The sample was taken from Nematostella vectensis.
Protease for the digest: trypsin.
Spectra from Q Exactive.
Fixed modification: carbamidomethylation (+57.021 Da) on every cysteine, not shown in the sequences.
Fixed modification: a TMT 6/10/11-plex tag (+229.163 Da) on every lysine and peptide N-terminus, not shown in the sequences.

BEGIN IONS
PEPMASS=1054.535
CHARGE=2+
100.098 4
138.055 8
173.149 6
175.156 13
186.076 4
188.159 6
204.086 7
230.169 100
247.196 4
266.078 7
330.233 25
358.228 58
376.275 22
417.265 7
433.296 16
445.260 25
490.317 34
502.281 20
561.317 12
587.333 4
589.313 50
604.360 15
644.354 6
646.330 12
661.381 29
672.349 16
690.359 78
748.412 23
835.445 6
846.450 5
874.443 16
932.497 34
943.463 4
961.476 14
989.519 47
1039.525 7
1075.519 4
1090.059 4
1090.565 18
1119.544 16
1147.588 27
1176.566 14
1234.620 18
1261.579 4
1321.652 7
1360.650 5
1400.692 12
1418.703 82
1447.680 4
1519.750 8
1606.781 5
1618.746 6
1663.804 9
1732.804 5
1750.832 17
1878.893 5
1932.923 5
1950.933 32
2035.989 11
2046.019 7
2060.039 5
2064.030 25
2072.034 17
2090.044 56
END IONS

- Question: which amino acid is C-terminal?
  Lysine (K)

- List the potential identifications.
  QSGSTPSSGTGPSSGNGGK
Conf.: 0.99

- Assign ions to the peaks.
  whole tag (230.169), a1 (330.233), b1 (358.228), y1 (376.275), a2 (417.265), y2 (433.296), b2 (445.260), y3 (490.317), b3 (502.281), a4 (561.317), y4-NH3 (587.333), b4 (589.313), y4 (604.360), y5-NH3 (644.354), y5 (661.381), b5-H2O (672.349), b5 (690.359), y6 (748.412), y7 (835.445), a7 (846.450), b7 (874.443), y8 (932.497), b8-H2O (943.463), b8 (961.476), y9 (989.519), y10 (1090.565), b10 (1119.544), y11 (1147.588), b11 (1176.566), y12 (1234.620), y13 (1321.652), b13 (1360.650), y14-H2O (1400.692), y14 (1418.703), b14 (1447.680), y15 (1519.750), y16 (1606.781), b16 (1618.746), y17 (1663.804), y18 (1750.832)

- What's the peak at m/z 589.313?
  It is b4 at m/z 589.313: the first 4 residues (QSGS), charge 1+.

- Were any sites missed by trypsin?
  It has none.